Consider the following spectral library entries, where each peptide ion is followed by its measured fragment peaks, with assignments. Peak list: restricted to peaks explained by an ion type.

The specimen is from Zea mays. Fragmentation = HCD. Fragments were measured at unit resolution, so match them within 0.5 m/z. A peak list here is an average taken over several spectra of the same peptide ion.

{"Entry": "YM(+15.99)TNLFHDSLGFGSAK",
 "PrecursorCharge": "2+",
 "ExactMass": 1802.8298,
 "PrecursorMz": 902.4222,
 "ms2": [[120.2, 489, "imm F"], [129.2, 691, "y1-H2O"], [147.1, 688, "y1"], [218.1, 434, "y2"], [305.2, 292, "y3"], [311.1, 455, "b2"], [362.2, 497, "y4"], [412.3, 304, "b3"], [509.3, 416, "y5"], [566.2, 596, "y6"], [639.3, 293, "b5"], [738.4, 406, "y14-H2O^2"], [747.5, 582, "y14^2"], [766.4, 508, "y8"], [881.4, 640, "y9"], [1018.4, 999, "y10"], [1019.5, 322, "y10 isotope"], [1165.5, 905, "y11"], [1166.4, 330, "y11 isotope"]]}
Match confidence: almost certain, 99%

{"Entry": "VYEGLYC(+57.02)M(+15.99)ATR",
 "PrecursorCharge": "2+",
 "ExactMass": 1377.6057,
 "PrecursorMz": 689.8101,
 "ms2": [[136.1, 999, "imm Y"], [263.0, 254, "b2"], [431.2, 19, "b4-H2O"], [449.1, 64, "b4"], [494.3, 69, "y4"], [637.2, 21, "y5-NH3"], [654.2, 217, "y5"], [655.2, 54, "y5 isotope"], [799.4, 14, "y6-H2O"], [817.3, 379, "y6"], [930.3, 81, "y7"], [931.3, 42, "y7 isotope"], [987.4, 312, "y8"], [988.4, 217, "y8 isotope"], [1116.4, 304, "y9"], [1117.4, 175, "y9 isotope"], [1279.4, 37, "y10"], [1280.5, 34, "y10 isotope"]]}
Match confidence: almost certain, 99%

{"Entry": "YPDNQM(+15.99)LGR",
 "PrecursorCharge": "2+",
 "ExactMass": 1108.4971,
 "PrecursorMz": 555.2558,
 "ms2": [[175.1, 154, "y1"], [232.1, 153, "y2"], [261.1, 112, "b2"], [345.2, 91, "y3"], [462.3, 72, "a4"], [473.9, 999, "y8^2"], [492.3, 105, "y4"], [546.1, 98, "precursor-H2O^2"], [734.4, 146, "y6"], [849.6, 306, "y7"], [850.5, 122, "y7 isotope"], [946.6, 126, "y8"]]}
Match confidence: almost certain, 99%